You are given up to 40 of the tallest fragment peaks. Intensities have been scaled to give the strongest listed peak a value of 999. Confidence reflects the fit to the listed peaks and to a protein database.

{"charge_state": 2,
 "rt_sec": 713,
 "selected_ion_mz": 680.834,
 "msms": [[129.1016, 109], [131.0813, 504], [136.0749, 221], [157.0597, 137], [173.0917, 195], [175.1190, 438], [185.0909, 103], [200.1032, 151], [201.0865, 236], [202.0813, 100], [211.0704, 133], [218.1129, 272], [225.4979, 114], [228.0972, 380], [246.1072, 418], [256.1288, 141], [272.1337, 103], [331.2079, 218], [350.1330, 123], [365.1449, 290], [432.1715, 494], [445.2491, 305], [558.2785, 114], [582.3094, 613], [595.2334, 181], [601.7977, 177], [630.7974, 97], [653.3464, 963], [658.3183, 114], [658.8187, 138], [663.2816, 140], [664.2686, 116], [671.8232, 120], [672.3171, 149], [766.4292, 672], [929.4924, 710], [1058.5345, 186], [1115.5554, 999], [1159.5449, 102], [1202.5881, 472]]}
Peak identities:
175.1190 → y1 +R
331.2079 → y3 +GV
445.2491 → y4 +N
582.3094 → y5 +H
653.3464 → y6 +A
766.4292 → y7 +L
929.4924 → y8 +Y
1058.5345 → y9 +E
1115.5554 → y10 +G
558.2785 → y10^2+
1202.5881 → y11 +S
601.7977 → y11^2+
246.1072 → b2 +[+57.0215]-TS
432.1715 → b4 +GE
595.2334 → b5 +Y
228.0972 → b2-18
131.0813 → a1
218.1129 → a2
671.8232 → precursor-18^2+
672.3171 → precursor-17^2+
350.1330 → int(GEY)
136.0749 → Y immonium
Top hit: [+57.0215]-TSGEYLAHNGVR
Match confidence: 90%
Chemical formula: C57H89N19O20
Calculated monoisotopic mass: 1359.6531 Da
Cleavages seen: 10 of 11
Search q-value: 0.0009
Neutral mass: 1359.653 Da
Order not shown by the fragments: G10-V11

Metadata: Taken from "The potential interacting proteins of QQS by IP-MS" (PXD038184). The sample was obtained from Arabidopsis thaliana. Experimental condition: material: anthers; time: flower stage 12-15; extract: immunoprecipitate. For digestion, trypsin was used. Instrument: LTQ; fragmentation: HCD.